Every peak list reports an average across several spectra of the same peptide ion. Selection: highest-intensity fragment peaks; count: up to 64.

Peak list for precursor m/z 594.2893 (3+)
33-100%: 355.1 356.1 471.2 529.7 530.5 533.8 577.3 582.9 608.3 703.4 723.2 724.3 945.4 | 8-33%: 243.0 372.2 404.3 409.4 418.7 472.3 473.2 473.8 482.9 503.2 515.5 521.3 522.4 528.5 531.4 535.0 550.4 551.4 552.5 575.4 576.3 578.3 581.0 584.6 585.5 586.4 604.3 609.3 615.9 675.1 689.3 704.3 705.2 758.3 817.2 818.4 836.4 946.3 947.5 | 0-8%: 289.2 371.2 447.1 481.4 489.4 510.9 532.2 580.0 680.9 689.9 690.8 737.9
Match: TM[Oxidation]LEIVNQLDGFDNR
How sure: very strong, 99%
Other candidates: -
Modifications: oxidation on M2 | Elemental formula: C75H121N21O27S | Explained intensity: 47% | Backbone bonds with an ion: 9 of 14 | Residues the ladder does not order: T1-I5, N14-R15
Peak identities: 289.2: y(2), 404.3: y(3), 409.4: b(7)^2, 418.7: y(7)^2, 473.2: b(8)^2 or b(4)-H2O, 482.9: y(8)^2, 529.7: b(9)^2, 551.4: y(4), 552.5: y(4)+i, 604.3: b(5), 608.3: y(5), 609.3: y(5)+i, 615.9: b(11)^2, 689.3: b(12)^2, 703.4: b(6), 704.3: b(6)+i, 705.2: y(6)-H2O, 723.2: y(6), 724.3: y(6)+i, 737.9: b(13)-H2O^2, 836.4: y(7), 945.4: b(8), 946.3: b(8)+i

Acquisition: Source organism: Plasmodium falciparum. Precursor fragmentation: CID. Fragment m/z values are accurate only to about 0.5.